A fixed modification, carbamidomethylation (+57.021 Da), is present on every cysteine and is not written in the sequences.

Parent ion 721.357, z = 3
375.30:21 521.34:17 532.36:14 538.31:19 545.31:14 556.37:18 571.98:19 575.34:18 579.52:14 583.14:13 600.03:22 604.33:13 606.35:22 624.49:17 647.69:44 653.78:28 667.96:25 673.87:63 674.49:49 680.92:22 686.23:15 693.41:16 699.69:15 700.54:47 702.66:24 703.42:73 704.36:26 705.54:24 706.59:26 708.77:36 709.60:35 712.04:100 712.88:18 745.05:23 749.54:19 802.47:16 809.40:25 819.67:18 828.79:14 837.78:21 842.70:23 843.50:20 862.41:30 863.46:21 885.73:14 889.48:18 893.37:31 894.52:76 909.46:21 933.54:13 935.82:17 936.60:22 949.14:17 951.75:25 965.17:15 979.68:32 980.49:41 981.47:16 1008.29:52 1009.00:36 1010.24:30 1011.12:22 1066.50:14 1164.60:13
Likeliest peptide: LREMSPLWEM[+15.9949]AQEGIDIK
Match confidence: very likely
Other candidates: LREM[+15.9949]SPLWEMAQEGIDIK, long shot
Mods: oxidation on M10; Chemical formula: C94H152N24O30S2; Theoretical neutral mass: 2161.0548 Da; Cleavages seen: 7 of 17; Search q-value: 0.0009; Precursor neutral mass: 2161.049 Da
Labelled peaks under the best match: 375.30 y(3), 545.31 y(5), 571.98 b(9)^2, 575.34 y(10)^2, 674.49 y(6), 680.92 b(11)^2, 745.05 b(12)^2, 802.47 y(7), 809.40 b(13)^2 or b(7)-18, 894.52 b(15)^2, 1008.29 b(17)^2

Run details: In terms of species, the sample is from Magallana gigas. Sample conditions: material: gill mitochondria; extract: phosphoprotein-enriched mitochondrial proteins. The proteins were cleaved with trypsin. The fragment scans are low resolution (about ±0.5 m/z).